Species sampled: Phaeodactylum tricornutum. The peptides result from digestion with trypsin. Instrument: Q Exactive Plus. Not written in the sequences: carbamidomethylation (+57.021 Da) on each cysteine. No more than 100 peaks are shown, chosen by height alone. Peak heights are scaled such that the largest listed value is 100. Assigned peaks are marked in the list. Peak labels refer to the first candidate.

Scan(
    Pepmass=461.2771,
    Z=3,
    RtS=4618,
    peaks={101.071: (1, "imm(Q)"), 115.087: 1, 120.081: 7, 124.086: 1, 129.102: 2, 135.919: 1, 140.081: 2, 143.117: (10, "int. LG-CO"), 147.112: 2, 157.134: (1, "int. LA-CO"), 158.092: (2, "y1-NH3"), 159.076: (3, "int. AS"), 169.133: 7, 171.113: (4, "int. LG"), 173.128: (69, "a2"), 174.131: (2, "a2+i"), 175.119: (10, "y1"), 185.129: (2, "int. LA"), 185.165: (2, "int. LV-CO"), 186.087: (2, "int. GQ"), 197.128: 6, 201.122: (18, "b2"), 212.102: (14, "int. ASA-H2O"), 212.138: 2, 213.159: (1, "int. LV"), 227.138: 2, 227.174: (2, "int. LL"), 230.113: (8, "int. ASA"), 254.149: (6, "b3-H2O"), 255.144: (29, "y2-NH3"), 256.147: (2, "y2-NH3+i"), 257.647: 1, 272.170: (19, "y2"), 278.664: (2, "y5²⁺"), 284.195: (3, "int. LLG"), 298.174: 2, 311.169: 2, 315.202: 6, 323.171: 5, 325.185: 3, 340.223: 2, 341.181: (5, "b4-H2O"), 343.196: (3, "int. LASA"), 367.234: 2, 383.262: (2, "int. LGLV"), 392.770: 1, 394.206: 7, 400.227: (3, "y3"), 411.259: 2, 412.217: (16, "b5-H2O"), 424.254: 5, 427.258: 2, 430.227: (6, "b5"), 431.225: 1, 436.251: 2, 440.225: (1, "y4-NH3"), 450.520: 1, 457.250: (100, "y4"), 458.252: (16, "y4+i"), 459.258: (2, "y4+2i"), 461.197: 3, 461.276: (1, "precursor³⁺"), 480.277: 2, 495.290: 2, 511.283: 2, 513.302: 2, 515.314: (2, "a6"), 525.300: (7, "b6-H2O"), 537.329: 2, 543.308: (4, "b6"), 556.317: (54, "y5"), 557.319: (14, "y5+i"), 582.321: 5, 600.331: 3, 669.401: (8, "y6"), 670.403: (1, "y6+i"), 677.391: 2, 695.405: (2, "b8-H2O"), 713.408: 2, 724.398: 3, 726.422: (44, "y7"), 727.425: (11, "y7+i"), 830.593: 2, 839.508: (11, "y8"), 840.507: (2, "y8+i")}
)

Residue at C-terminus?
That is arginine (R).

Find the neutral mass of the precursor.
It comes to 1380.809 Da, via (m/z − 1.00728) × 3.

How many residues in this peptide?
Peptide length = 14 residues.

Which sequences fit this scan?
SLASALLGLVGQPR (firm)

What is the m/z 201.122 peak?
Ion: b2. m/z: 201.122. Corresponds to the first 2 residues (SL), charge 1+.

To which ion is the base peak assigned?
The peak at m/z 457.250 comes from y4, that is, the last 4 residues (GQPR), charge 1+.